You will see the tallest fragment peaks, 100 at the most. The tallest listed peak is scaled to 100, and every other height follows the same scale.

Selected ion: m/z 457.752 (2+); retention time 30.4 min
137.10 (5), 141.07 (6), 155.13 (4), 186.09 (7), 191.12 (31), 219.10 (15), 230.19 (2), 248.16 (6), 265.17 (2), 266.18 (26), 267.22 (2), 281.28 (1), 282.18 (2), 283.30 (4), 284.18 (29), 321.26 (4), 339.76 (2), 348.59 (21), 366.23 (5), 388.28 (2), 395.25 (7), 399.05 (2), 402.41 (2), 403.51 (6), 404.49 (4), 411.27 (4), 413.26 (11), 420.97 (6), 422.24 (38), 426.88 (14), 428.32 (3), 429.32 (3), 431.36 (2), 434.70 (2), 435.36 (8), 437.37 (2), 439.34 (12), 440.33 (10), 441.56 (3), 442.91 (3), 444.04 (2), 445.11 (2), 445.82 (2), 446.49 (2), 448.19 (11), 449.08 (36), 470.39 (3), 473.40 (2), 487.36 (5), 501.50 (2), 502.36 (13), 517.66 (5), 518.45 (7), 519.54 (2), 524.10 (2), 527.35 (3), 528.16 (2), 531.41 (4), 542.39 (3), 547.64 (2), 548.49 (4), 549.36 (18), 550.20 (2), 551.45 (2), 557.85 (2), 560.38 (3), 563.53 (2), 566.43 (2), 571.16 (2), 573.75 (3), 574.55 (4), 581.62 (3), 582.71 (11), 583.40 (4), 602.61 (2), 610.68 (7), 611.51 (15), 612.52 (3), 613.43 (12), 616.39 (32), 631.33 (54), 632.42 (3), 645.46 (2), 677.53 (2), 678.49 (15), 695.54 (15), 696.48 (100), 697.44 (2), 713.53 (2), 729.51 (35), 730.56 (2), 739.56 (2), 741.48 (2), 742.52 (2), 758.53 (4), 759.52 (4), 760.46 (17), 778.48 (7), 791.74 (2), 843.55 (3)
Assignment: AFFK[+8.0142]EEK[+8.0142]
Confidence: 99%
Molecular formula: C31[13C]12H63N5[15N]4O12
Matched intensity: 54%
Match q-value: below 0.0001
Source protein: Uncharacterized protein (NWMN_1645, A0A0H3K8U0)
Protein's organism: Staphylococcus aureus
Observed mass: 913.489 Da
Identified fragments: 155.13 -> y1, 191.12 -> a2, 219.10 -> b2, 266.18 -> y2-18 or y4-18^2, 284.18 -> y2, 366.23 -> b3, 395.25 -> y3-18, 413.26 -> y3, 422.24 -> y6^2, 449.08 -> p-18^2, 502.36 -> b4, 531.41 -> y4-18, 549.36 -> y4, 550.20 -> y4+i, 613.43 -> b5-18, 631.33 -> b5, 632.42 -> b5+i, 678.49 -> y5-18, 696.48 -> y5, 697.44 -> y5+i, 760.46 -> b6, 843.55 -> y6

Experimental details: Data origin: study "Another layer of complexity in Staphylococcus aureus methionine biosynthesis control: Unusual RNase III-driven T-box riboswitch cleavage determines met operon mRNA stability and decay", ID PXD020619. Sample: Staphylococcus aureus subsp. aureus str. Newman. Proteins were cut into peptides with trypsin. Spectra were acquired by CID fragmentation. Fragment tolerance: 0.5 m/z.